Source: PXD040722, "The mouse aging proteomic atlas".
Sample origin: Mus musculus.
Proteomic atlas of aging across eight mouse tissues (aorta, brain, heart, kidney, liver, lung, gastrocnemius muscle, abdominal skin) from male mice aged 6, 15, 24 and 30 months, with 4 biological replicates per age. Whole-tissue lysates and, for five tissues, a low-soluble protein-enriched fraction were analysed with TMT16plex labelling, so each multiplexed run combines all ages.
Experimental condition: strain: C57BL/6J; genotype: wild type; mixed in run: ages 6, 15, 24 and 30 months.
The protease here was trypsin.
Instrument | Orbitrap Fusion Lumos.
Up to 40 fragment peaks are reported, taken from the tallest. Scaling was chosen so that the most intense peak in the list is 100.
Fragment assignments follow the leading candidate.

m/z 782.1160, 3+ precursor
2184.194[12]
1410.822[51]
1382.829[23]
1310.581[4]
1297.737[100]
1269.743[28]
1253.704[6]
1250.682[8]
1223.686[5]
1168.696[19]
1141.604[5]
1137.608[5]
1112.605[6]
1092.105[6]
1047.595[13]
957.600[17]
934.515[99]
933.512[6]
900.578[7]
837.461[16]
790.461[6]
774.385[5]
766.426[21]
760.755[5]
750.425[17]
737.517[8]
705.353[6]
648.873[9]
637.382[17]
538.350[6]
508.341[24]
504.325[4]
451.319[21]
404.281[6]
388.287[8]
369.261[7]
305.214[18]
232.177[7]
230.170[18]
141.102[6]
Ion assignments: intact tag (305.21), b1^2 (369.26), y1 (451.32), y2 (508.34), y3 (637.38), b1 (737.52), y4 (766.43), y5 (837.46), b2 (900.58), y6 (934.52), b3 (957.60), y7 (1047.60), b5 (1168.70), a6 (1269.74), b6 (1297.74), a7 (1382.83), b7 (1410.82)
Peptide candidates:
1. (tmtpro)-K(tmtpro)YGPNELPAEEGK(tmtpro) (confidence 0.99)
Modified residues: a TMTpro tag on the N-terminus, a TMTpro tag on K1 and a TMTpro tag on K13
Calculated monoisotopic mass: 2343.3256 Da
Share of listed intensity explained: 75%
Bonds covered: 11 of 12
From protein: Sarcoplasmic/endoplasmic reticulum calcium ATPase 1 (Atp2a1, Q8R429)
Neutral mass: 2343.326 Da
Cleavage: one end was not made by the enzyme